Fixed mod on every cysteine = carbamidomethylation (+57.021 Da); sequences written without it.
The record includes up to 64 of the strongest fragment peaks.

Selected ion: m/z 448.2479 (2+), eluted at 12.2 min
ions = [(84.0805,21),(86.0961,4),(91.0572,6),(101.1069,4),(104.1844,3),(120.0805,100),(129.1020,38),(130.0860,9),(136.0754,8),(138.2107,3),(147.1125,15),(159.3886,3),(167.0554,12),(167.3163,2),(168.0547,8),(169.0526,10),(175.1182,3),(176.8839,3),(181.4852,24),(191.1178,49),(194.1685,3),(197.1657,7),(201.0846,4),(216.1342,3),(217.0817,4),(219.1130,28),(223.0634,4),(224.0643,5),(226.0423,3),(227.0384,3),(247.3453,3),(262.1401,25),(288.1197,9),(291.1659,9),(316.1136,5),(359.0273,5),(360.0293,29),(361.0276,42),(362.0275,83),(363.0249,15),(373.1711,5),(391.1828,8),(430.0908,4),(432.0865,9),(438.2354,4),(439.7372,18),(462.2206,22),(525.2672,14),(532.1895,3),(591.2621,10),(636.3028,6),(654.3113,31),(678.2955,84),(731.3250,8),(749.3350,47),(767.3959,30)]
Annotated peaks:
y1+ +K: 147.11
y3+ +GS: 291.17
y4+ +F: 438.24
y5+ +S: 525.27
y6+ +E: 654.31
y7+ +I: 767.40
y1-H2O+: 129.10
y1-NH3+: 130.09
y2-H2O+: 216.13
y6-H2O+: 636.30
a1+: 101.11
p-NH3++: 439.74
K-NH3 immonium: 84.08
L/I immonium: 86.10
F immonium: 120.08
Best hit: KIESFGSK (high, 99%)
Formula: C40H66N10O13 | Monoisotopic mass: 894.4811 Da | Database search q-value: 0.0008 | From protein: Peptidyl-prolyl cis-trans isomerase F, mitochondrial (PPIF, P30405) | Protein positions: 183-190 | Taxon: Homo sapiens | Precursor neutral mass: 894.481 Da | Residues the ladder does not order: G6-S7
Looks chimeric with: FASEAEDK (2+, m/z 448.70): b2+ 219.11, y2+ 262.14, y3+ 391.18, y4+ 462.22, y5+ 591.26, y6+ 678.30, y7+ 749.34

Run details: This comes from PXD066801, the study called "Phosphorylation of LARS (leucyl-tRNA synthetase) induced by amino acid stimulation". Species sampled: Homo sapiens. Recorded for this sample: strain: HEK293T; material: cells; genotype: overexpression of FLAG-tagged LARS; extract: anti-FLAG affinity purification, in-gel digest of LARS band. Peptides were generated by digestion with trypsin. Data were collected on Orbitrap Eclipse.